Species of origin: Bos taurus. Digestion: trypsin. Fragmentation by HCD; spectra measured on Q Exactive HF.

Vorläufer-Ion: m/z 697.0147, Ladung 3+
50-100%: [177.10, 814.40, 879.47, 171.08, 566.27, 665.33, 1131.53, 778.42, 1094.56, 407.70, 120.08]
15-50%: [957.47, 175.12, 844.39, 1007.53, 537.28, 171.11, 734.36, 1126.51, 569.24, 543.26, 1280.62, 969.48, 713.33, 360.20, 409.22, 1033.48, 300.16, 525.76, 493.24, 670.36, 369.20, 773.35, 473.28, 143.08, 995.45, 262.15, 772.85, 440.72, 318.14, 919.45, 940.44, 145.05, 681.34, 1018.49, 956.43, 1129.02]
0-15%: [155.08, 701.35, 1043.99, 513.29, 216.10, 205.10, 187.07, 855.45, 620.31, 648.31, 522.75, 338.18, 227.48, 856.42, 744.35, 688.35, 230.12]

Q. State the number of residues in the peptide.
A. Residues: 19.

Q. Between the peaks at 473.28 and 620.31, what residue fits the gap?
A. Observed difference: 147.03. Matching residue: methionine (M) with oxidation. Residue mass: 147.04.

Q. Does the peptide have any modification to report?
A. Yes, namely oxidation on M15.

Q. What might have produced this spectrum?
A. GATLSHYNIVNNANM(+15.99)IGQR [99%]

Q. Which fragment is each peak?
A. y1 at 175.12, b3 at 230.12, y3 at 360.20, y4 at 473.28, y5 at 620.31, y6-CH4SO at 670.36, y6 at 734.36, b8 at 844.39, b16-H2O^2 at 856.42, y8 at 919.45, b9-NH3 at 940.44, b9 at 957.47, y9-CH4SO at 969.48, y9 at 1033.48
Probably mixed in: LGESQTLQQFSR [z=2] - b2 at 171.11, y2 at 262.15, y3 at 409.22, y4 at 537.28, y5 at 665.33, y6 at 778.42, y7 at 879.47, y8 at 1007.53, y9 at 1094.56, y11 at 1280.62